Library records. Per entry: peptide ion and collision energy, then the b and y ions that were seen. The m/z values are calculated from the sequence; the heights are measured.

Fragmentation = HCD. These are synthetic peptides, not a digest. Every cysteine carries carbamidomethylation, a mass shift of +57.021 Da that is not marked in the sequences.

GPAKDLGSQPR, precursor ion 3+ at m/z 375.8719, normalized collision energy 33
136.589   70 [y(2)++],
155.081   196 [b(2)],
175.119   358 [y(1)],
226.119   107 [b(3)],
235.124   20 [b(5)++],
272.172   999 [y(2)],
291.666   22 [b(6)++],
320.177   6 [b(7)++],
354.214   47 [b(4)],
363.693   13 [b(8)++],
400.230   169 [y(3)],
450.749   82 [y(8)++],
469.241   135 [b(5)],
486.267   57 [y(9)++],
487.262   390 [y(4)],
534.793   12 [y(10)++],
544.284   565 [y(5)],
582.325   54 [b(6)],
639.346   132 [b(7)],
657.368   214 [y(6)],
726.378   28 [b(8)],
772.395   385 [y(7)],
900.490   6 [y(8)]

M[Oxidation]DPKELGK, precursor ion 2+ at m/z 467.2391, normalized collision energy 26
147.113   231 [y(1)],
204.134   130 [y(2)],
263.070   516 [b(2)],
317.218   157 [y(3)],
336.208   620 [y(6)++],
365.676   49 [b(6)++],
393.721   11 [y(7)++],
446.261   61 [y(4)],
574.356   18 [y(5)],
617.260   114 [b(5)],
671.409   999 [y(6)],
730.344   95 [b(6)],
786.436   78 [y(7)],
787.365   78 [b(7)]

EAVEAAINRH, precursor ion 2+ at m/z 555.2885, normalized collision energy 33
156.077   331 [y(1)],
201.087   822 [b(2)],
300.155   291 [b(3)],
305.675   36 [y(5)++],
312.178   54 [y(2)],
341.193   96 [y(6)++],
405.714   111 [y(7)++],
426.221   336 [y(3)],
429.198   64 [b(4)],
455.249   170 [y(8)++],
490.767   45 [y(9)++],
500.235   37 [b(5)],
539.305   422 [y(4)],
571.272   32 [b(6)],
610.342   711 [y(5)],
681.379   999 [y(6)],
810.422   995 [y(7)],
909.490   248 [y(8)],
954.500   48 [b(9)],
980.527   32 [y(9)]